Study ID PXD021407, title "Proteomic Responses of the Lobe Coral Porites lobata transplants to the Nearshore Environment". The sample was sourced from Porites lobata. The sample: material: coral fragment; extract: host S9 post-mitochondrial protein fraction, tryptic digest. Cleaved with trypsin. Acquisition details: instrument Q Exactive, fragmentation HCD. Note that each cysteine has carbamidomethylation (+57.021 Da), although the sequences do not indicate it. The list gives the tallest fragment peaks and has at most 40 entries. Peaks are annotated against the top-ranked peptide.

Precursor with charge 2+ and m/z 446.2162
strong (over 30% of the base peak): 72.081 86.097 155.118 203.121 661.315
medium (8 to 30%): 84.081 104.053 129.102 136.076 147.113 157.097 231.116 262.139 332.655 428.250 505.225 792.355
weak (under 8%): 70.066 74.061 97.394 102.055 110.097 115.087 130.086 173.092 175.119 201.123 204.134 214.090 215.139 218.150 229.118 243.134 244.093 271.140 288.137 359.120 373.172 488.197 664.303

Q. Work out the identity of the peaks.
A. y1 +K at 147.113; y2 +D at 262.139; y4 +NE at 505.225; y6 +GV at 661.315; y7 +M at 792.355; b2 +VM at 231.116; b3 +G at 288.137; y1-18 at 129.102; y1-17 at 130.086; y3-18 at 373.172; y4-17 at 488.197; a2 at 203.121; int(GV) at 157.097; int(NE) at 244.093; int(GVN) at 271.140; int(NED) at 359.120; imm(V) at 72.081; imm(K-17) at 84.081; imm(E) at 102.055; imm(M) at 104.053

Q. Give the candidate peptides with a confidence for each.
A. VMGVNEDK (confident, 99%)

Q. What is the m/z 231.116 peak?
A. For m/z 231.116, the assignment is b2: the first 2 residues (VM), charge 1+.

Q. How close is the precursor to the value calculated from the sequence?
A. The calculated m/z equals 446.2157; accordingly, the error equals +1.2 ppm.

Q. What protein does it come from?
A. Glyceraldehyde-3-phosphate dehydrogenase (PLOB_00039799, A0ABN8N263), residues 181 to 188 (other genes whose proteins hold it: 1).